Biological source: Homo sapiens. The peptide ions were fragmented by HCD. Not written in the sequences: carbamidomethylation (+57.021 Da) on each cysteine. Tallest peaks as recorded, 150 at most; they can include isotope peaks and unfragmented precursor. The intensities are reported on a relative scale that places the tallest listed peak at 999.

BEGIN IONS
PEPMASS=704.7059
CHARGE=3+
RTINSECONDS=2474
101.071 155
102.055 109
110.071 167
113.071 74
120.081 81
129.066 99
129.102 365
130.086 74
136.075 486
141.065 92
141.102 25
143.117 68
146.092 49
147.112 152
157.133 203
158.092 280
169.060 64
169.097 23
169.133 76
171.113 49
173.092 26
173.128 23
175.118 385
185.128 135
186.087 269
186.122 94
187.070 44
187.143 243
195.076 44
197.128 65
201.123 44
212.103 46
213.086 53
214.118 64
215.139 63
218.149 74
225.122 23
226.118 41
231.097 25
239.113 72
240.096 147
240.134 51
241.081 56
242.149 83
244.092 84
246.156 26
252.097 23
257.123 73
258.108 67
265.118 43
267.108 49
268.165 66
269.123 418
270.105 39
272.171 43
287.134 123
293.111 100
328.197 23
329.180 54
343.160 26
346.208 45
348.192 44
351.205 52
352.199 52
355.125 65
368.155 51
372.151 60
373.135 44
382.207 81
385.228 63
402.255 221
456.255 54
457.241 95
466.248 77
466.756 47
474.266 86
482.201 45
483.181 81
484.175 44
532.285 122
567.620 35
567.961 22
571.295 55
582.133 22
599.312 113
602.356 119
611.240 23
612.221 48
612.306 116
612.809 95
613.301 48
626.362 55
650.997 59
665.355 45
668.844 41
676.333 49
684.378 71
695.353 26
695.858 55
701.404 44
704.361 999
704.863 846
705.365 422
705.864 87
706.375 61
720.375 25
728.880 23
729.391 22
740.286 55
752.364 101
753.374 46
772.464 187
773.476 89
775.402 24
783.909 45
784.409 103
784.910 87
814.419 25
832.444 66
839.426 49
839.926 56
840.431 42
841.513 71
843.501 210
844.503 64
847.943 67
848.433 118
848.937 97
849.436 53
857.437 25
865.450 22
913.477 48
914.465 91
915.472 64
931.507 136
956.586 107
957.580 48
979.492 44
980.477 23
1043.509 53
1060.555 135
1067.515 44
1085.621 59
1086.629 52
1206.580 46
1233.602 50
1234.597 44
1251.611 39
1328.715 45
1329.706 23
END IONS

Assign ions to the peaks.
101.071 (immonium Q), 102.055 (immonium E), 129.102 (y(1)-H2O), 130.086 (y(1)-NH3), 147.112 (y(1)), 158.092 (a(2)), 169.060 (b(2)-NH3), 186.087 (b(2)), 201.123 (y(2)-NH3), 218.149 (y(2)), 242.149 (internal-LAG), 269.123 (b(3)-H2O), 270.105 (b(3)-NH3), 287.134 (b(3)), 328.197 (y(3)-H2O), 329.180 (y(3)-NH3), 346.208 (y(3)), 355.125 (internal-DQE-H2O), 372.151 (internal-QQD), 373.135 (internal-DQE), 382.207 (b(4)-H2O), 456.255 (y(4)-H2O), 457.241 (y(4)-NH3), 474.266 (y(4)), 602.356 (y(5)), 720.375 (y(13)-NH3^2), 728.880 (y(13)^2), 772.464 (y(7)), 783.909 (y(14)-H2O^2), 784.409 (y(14)-NH3^2), 784.910 (y(14)-NH3^2 isotope), 843.501 (y(8)), 844.503 (y(8) isotope), 847.943 (y(15)-H2O^2), 848.433 (y(15)-NH3^2), 848.937 (y(15)-NH3^2 isotope), 849.436 (y(15)-NH3^2 2nd isotope), 913.477 (y(16)^2), 956.586 (y(9)), 1085.621 (y(10)), 1086.629 (y(10) isotope), 1328.715 (y(12))

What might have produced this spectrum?
#1 NATIQQQDQELAGLKQQAK 99%

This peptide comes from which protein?
Nuclear mitotic apparatus protein 1 (NUMA1, Q14980), residues 511 to 529.

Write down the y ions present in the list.
y1, y2, y3, y4, y5, y7, y8, y9, y10, y12, y13 and y16.

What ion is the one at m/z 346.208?
You are looking at y(3) at m/z 346.208, which corresponds to the last 3 residues (QAK), charge 1+.